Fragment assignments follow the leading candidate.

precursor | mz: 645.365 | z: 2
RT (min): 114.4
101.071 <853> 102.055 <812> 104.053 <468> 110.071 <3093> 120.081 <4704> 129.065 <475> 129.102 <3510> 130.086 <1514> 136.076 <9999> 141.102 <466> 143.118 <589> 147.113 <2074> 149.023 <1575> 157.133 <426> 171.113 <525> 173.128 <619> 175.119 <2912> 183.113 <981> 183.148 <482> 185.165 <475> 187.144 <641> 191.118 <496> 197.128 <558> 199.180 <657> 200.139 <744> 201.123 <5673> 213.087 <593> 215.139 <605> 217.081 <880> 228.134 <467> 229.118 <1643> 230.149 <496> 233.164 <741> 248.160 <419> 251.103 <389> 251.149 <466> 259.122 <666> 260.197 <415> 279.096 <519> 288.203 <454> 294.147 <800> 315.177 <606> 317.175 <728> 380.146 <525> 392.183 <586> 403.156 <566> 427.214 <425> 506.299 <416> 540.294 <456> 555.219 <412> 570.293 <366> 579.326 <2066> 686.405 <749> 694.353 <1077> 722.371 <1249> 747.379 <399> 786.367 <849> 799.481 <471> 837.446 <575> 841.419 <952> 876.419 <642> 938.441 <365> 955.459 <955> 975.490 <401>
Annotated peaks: 110.071 [Imm-H], 120.081 [Imm-F], 129.102 [y1-18], 130.086 [y1-17], 136.076 [Imm-Y], 147.113 [y1], 201.123 [a2], 229.118 [b2], 251.103 [internal DY-28], 251.149 [internal IH], 260.197 [y2], 279.096 [internal DY], 392.183 [b3], 799.481 [y7]
Best candidate: IDYVIHFAALK
Assignment confidence: 99%
Modifications: none
Calculated monoisotopic mass: 1288.7180 Da
Share of listed intensity explained: 50%
Protein: UDP-glucose 4-epimerase (G4VEM1)
Location: 80-90
Species: Schistosoma mansoni
Probable second peptide in the scan: DGYNFDGYALR (2+, m/z 645.79): 175.119 [y1], 288.203 [y2], 579.326 [y5], 694.353 [y6], 841.419 [y7], 955.459 [y8]

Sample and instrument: The sample material stems from Schistosoma mansoni. The protease here was trypsin.